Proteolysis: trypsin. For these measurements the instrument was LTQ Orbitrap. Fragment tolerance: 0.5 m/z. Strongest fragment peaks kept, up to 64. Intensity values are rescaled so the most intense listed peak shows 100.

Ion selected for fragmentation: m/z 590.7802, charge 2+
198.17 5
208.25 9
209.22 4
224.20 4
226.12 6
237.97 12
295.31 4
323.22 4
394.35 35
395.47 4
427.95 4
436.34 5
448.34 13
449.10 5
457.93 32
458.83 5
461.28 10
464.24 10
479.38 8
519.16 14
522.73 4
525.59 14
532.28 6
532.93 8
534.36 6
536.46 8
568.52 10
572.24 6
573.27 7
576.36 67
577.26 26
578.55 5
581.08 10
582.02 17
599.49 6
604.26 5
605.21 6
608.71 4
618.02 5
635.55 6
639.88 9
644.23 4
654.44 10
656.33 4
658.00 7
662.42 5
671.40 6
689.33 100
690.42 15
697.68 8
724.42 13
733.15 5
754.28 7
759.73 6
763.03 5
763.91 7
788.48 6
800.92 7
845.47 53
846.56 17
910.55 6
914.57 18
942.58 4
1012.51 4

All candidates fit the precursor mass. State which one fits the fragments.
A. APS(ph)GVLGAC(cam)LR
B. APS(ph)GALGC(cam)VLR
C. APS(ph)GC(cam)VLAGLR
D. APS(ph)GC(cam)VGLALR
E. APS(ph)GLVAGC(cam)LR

Answer: A

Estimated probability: 99%
Peak annotations: y3 = 448.34 | y4 = 519.16 | y5 = 576.36 | y6 = 689.33 | y7 = 788.48 | y8 = 845.47 | y9 = 1012.51 | b6 = 605.21 | b7 = 662.42 | y6-H2O = 671.40 | y9-H3PO4 = 914.57 | y9-H3PO4++ = 457.93 | b3-H3PO4 = 237.97 | b4-H3PO4 = 295.31 | b5-H3PO4 = 394.35 | b7-H2O = 644.23 | b8-H3PO4 = 635.55 | a5 = 464.24 | parent-H2O++ = 582.02 | b5-H3PO4 isotope = 395.47 | y5 isotope = 577.26 | y6 isotope = 690.42 | y8 isotope = 846.56